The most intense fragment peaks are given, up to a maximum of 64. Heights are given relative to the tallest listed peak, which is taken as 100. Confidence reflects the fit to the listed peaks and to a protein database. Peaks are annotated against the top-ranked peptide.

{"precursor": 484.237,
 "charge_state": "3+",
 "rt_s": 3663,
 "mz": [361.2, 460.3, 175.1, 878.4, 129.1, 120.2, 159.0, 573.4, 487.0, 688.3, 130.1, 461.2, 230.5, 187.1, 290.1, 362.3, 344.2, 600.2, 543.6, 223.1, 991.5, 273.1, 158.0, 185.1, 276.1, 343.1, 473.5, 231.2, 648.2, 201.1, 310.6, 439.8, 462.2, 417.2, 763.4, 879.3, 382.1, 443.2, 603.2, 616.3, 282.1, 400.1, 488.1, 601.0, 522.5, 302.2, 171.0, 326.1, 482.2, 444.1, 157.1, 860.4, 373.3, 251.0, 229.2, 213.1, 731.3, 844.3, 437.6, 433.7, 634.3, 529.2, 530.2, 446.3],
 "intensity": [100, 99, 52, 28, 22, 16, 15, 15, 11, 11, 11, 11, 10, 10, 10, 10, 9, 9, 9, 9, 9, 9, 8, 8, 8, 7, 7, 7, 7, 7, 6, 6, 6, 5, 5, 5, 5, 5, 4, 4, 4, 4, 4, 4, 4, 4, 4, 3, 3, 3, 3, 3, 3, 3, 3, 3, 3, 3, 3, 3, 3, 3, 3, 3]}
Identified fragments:
175.1 → y1
290.1 → y2
361.2 → y3
460.3 → y4
573.4 → y5
688.3 → y6
276.1 → b2
648.2 → b5
763.4 → b6
878.4 → b7
439.8 → b7(2+)
991.5 → b8
157.1 → y1-H2O
273.1 → y2-NH3
344.2 → y3-NH3
860.4 → b7-H2O
158.0 → y1-NH3 or b3-H2O(2+)
120.2 → immonium F
159.0 → immonium W
362.3 → y3 iso1
461.2 → y4 iso1
879.3 → b7 iso1
Suggested sequence: FKGEWDDLVADR (0.99)
PTMs: none; Chemical formula: C65H95N17O21; Theoretical neutral mass: 1449.6888 Da; Intensity explained: 65%; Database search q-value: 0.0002; Order taken from the database: F1-K2, G3-W5

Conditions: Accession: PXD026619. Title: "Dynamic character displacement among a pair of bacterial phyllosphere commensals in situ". Organisms in this study: Rhizobium sp. Leaf68 and Sphingomonas sp. Leaf257. Digestion was done with trypsin. Run on Orbitrap Fusion, fragmented with HCD. Fragment tolerance: 0.5 m/z.